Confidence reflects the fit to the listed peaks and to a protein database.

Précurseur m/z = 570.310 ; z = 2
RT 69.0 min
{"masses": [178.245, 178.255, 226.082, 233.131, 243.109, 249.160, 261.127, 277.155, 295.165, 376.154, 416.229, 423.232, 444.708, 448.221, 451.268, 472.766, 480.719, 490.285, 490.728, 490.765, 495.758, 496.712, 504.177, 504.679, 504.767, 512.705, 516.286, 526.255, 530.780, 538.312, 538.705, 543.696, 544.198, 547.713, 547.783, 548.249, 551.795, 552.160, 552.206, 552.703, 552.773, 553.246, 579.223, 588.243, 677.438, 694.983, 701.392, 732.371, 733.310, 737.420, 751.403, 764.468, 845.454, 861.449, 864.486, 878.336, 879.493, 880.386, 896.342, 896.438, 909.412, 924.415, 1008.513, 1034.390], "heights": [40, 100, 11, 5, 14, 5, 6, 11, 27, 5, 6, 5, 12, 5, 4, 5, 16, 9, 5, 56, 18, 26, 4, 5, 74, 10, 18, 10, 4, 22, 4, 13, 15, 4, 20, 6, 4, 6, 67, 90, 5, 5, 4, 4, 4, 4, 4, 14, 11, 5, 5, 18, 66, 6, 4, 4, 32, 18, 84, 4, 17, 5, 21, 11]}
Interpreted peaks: 233.131 = a2; 261.127 = b2; 277.155 = y2-H2O; 295.165 = y2; 376.154 = b3; 423.232 = b7 2+; 495.758 = b8-H2O 2+; 504.767 = b8 2+; 538.312 = p-CH4SO 2+; 677.438 = y5; 732.371 = b6; 764.468 = y6; 845.454 = b7; 879.493 = y7; 1008.513 = b8
Match: M[+15.9949]LDSLRIYL, probability 99%
PTMs: oxidation on M1
Formula: C51H86N12O15S
Explained intensity: 29%
Bond coverage: 6 of 8
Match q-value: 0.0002
Source protein: Transformation/transcription domain-associated protein (TRRAP, Q9Y4A5)
Residues: 1824-1832
Measured neutral mass: 1138.605 Da

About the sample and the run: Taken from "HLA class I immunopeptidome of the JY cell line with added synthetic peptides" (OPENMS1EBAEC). Source organism: Homo sapiens. Sample details: strain: JY cell line. No protease digestion was performed before the peptides were measured. Fragmentation used: CID.